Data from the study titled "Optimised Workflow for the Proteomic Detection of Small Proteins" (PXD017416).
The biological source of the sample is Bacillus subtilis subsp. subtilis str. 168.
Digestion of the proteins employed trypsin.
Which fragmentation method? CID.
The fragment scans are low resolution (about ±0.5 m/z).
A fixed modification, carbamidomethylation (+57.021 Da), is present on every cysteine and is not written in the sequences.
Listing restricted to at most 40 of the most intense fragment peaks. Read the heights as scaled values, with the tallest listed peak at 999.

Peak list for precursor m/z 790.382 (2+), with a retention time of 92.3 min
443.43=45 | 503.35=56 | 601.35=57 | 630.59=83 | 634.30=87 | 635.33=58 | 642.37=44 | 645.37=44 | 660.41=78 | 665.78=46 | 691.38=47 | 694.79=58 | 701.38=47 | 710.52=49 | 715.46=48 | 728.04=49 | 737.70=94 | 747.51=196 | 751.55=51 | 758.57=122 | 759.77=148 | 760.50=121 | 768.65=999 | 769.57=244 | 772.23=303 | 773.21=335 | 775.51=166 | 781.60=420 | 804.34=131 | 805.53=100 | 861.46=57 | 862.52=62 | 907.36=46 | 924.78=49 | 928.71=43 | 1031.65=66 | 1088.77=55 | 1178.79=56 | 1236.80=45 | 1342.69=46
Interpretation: no peptide assigned
Measured neutral mass: 1578.749 Da